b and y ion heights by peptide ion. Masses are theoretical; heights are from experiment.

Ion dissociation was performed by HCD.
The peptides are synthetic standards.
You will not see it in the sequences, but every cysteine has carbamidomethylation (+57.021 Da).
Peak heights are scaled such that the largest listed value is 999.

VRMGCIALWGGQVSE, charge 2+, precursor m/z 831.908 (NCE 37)
148.06   239 = y1
235.09   432 = y2
256.18   64 = b2
334.16   57 = y3
394.70   44 = b7²⁺
444.24   44 = b4
451.24   18 = b8²⁺
544.28   95 = b9²⁺
572.79   87 = b10²⁺
576.26   41 = y6
604.27   120 = b5
665.33   17 = b12²⁺
717.35   155 = b6
762.34   11 = y7
788.39   518 = b7
901.47   999 = b8
1059.55   453 = y10
1087.55   297 = b9
1144.58   124 = b10
1201.60   184 = b11
1329.66   228 = b12

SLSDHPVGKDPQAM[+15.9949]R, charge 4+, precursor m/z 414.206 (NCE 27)
175.12   191 = y1
201.12   196 = b2
309.66   308 = y5²⁺
372.19   138 = y10³⁺
393.19   141 = y3
417.88   140 = y11³⁺
456.22   39 = y12³⁺
459.73   150 = y8²⁺
485.23   999 = y13³⁺
509.26   61 = y9²⁺
522.93   121 = y14³⁺
557.79   783 = y10²⁺
618.30   279 = y5

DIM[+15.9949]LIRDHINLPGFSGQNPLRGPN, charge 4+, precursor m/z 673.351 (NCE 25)
133.06   31 = y1
229.12   10 = b2
230.11   38 = y2
287.14   113 = y3
327.19   479 = y6²⁺
375.20   8 = b9³⁺
384.21   150 = y7²⁺
443.24   79 = y4
448.24   27 = y8²⁺
476.75   27 = y9²⁺
505.76   25 = b8²⁺
520.27   14 = y10²⁺
556.32   75 = y5
562.30   26 = b9²⁺
580.30   47 = b15³⁺
599.31   57 = b16³⁺
619.32   61 = b10²⁺
642.00   31 = b17³⁺
653.37   999 = y6
670.84   18 = y13²⁺
675.86   293 = b11²⁺
680.01   132 = b18³⁺
712.36   18 = b19³⁺
724.39   28 = b12²⁺
752.90   248 = b13²⁺
767.42   314 = y7
802.09   142 = b21³⁺
821.10   56 = b22³⁺
821.43   71 = y22³⁺
826.43   364 = b14²⁺
869.95   287 = b15²⁺
895.47   13 = y8
898.46   172 = b16²⁺
952.50   17 = y9
962.49   400 = b17²⁺
1010.51   25 = b8
1019.51   137 = b18²⁺
1123.59   11 = b9
1350.72   21 = b11

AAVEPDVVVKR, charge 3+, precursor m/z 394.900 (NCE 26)
143.08   144 = b2
175.12   56 = y1
242.15   33 = b3
251.18   6 = y4²⁺
300.71   38 = y5²⁺
303.21   28 = y2
358.23   18 = y6²⁺
371.19   10 = b4
402.28   95 = y3
406.75   999 = y7²⁺
471.27   103 = y8²⁺
501.35   106 = y4
520.81   129 = y9²⁺
556.33   57 = y10²⁺
600.42   68 = y5
682.34   5 = b7
715.45   57 = y6
812.50   282 = y7
941.54   19 = y8

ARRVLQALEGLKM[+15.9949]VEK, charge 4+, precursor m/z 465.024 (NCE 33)
147.11   321 = y1
192.63   24 = b3²⁺
242.16   13 = b6³⁺
261.63   6 = y4²⁺
276.16   87 = y2
298.70   20 = b5²⁺
317.17   23 = y8³⁺
325.68   63 = y5²⁺
346.55   5 = b9³⁺
362.73   109 = b6²⁺
375.22   71 = y3
382.22   24 = y6²⁺
398.25   338 = b7²⁺
410.73   122 = y7²⁺
445.95   8 = b12³⁺
454.79   342 = b8²⁺
475.25   12 = y8²⁺
494.96   101 = b13³⁺
519.31   572 = b9²⁺
522.26   149 = y4
527.98   104 = b14³⁺
531.80   14 = y9²⁺
547.83   999 = b10²⁺
567.32   30 = y10²⁺
570.99   61 = b15³⁺
604.37   573 = b11²⁺
631.34   9 = y11²⁺
650.35   93 = y5
668.41   543 = b12²⁺
741.93   14 = b13²⁺
820.46   22 = y7
949.50   9 = y8
1094.64   16 = b10

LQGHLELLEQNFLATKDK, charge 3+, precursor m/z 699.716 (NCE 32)
147.11   194 = y1
242.15   253 = b2
262.14   286 = y2
299.17   63 = b3
338.21   39 = y6²⁺
339.68   106 = b6²⁺
390.23   284 = y3
396.22   110 = b7²⁺
411.74   49 = y7²⁺
436.23   209 = b4
452.77   57 = b8²⁺
468.76   30 = y8²⁺
491.28   431 = y4
517.29   154 = b9²⁺
532.79   62 = y9²⁺
549.31   193 = b5
562.32   922 = y5
581.32   94 = b10²⁺
597.31   53 = y10²⁺
638.34   99 = b11²⁺
653.85   38 = y11²⁺
675.40   820 = y6
678.36   631 = b6
710.40   28 = y12²⁺
711.87   78 = b12²⁺
791.44   999 = b7
822.47   383 = y7
831.46   56 = y14²⁺
899.99   28 = y15²⁺
904.53   499 = b8
928.50   130 = y16²⁺
936.51   385 = y8
976.02   39 = b17²⁺
1033.57   343 = b9
1064.57   161 = y9
1161.63   109 = b10
1193.62   131 = y10
1275.67   69 = b11
1306.70   53 = y11
1548.83   17 = y13

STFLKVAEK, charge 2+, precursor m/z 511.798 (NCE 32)
147.11   433 = y1
189.09   497 = b2
276.16   132 = y2
287.68   25 = y5²⁺
336.16   261 = b3
344.22   44 = y6²⁺
347.19   291 = y3
417.76   999 = y7²⁺
446.26   469 = y4
449.24   105 = b4
468.28   420 = y8²⁺
574.36   738 = y5
577.33   23 = b5
676.40   129 = b6
687.44   739 = y6
747.44   99 = b7
834.51   799 = y7
876.48   92 = b8
935.56   36 = y8

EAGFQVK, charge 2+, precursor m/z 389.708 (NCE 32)
147.11   709 = y1
201.09   50 = b2
246.18   600 = y2
261.16   133 = y4²⁺
289.67   12 = y5²⁺
325.19   24 = y6²⁺
374.24   384 = y3
521.31   284 = y4
578.33   999 = y5
649.37   118 = y6

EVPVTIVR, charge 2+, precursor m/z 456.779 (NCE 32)
175.12   81 = y1
229.12   61 = b2
274.19   39 = y2
342.72   500 = y6²⁺
387.27   92 = y3
488.32   999 = y4
587.39   379 = y5
684.44   899 = y6

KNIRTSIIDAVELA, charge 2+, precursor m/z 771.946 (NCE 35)
203.14   276 = y2
332.18   41 = y3
407.25   95 = b7²⁺
463.79   111 = b8²⁺
521.31   837 = b9²⁺
556.82   999 = b10²⁺
606.36   328 = b11²⁺
613.38   37 = b5
670.88   228 = b12²⁺
700.41   59 = b6
727.42   31 = b13²⁺
813.49   169 = b7
926.58   144 = b8
1041.61   486 = b9
1112.64   492 = b10
1211.71   189 = b11
1340.75   198 = b12

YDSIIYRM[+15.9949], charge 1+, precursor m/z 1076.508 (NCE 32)
166.05   61 = y1
279.10   107 = b2
366.13   563 = b3
479.21   529 = b4
592.30   279 = b5
798.42   999 = y6
911.46   619 = b7

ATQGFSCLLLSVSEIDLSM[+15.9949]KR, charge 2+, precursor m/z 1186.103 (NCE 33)
175.12   400 = y1
303.21   175 = y2
358.17   259 = b4
505.24   210 = b5
537.28   174 = y4
592.27   151 = b6
650.37   592 = y5
765.39   263 = y6
978.47   187 = b9
1007.52   262 = y8
1007.52   262 = y17²⁺
1091.56   209 = b10
1094.55   417 = y9
1193.62   357 = y10
1280.65   999 = y11
1393.74   684 = y12
1506.82   325 = y13